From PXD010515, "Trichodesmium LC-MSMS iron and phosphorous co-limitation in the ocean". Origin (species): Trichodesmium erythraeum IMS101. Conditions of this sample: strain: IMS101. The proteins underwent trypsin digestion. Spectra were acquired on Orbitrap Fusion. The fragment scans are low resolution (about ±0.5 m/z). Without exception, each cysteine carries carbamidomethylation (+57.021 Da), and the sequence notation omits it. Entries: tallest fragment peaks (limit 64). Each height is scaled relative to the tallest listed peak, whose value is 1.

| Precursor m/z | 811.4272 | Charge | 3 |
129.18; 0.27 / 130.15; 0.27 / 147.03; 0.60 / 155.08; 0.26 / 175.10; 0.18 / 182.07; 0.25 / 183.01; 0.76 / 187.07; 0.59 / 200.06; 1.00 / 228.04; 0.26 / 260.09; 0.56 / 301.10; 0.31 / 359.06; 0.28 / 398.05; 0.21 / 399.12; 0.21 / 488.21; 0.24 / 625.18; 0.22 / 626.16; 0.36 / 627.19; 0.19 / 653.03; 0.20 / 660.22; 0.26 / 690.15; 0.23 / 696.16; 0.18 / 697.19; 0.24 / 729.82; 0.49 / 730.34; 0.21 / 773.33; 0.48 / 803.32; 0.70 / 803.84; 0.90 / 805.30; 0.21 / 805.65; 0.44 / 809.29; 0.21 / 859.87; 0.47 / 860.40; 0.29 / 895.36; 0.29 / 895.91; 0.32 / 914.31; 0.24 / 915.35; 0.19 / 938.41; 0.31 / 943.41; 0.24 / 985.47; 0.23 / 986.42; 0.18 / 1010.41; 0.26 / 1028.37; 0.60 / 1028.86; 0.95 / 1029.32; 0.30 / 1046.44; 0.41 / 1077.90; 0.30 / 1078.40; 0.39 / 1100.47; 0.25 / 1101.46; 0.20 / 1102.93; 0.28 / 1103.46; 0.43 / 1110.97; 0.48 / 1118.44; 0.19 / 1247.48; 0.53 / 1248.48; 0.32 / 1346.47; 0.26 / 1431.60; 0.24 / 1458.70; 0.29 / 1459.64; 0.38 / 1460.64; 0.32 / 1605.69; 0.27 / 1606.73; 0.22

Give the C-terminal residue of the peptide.
It is lysine (K).

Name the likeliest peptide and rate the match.
QVGENDAIFGTVTDRELVEVIK (very strong, 99%)

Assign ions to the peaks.
129.18 [y1-18] | 147.03 [y1] | 200.06 [a2] | 228.04 [b2] | 260.09 [y2] | 359.06 [y3] | 488.21 [y4] | 625.18 [b6-18] | 696.16 [b7-18] | 697.19 [b7-17] | 729.82 [y13(2+)] | 803.84 [y14(2+)] | 805.65 [parent-18(3+)] | 809.29 [b8-18] | 859.87 [y15(2+)] | 895.91 [y16(2+)] | 985.47 [y8] | 986.42 [y8 M+1] | 1010.41 [y18(2+)] | 1100.47 [y9] | 1101.46 [y9 M+1] | 1103.46 [y20(2+)] | 1458.70 [y13] | 1605.69 [y14] | 1606.73 [y14 M+1]

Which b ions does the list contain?
b2.

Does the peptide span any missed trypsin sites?
1; cleavage was missed after R15.

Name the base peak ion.
m/z 200.06 is identified as a2, representing the first 2 residues (QV), charge 1+, minus CO.

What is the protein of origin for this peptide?
Large ribosomal subunit protein bL9 (rplI, Q115S4), residues 87 to 108.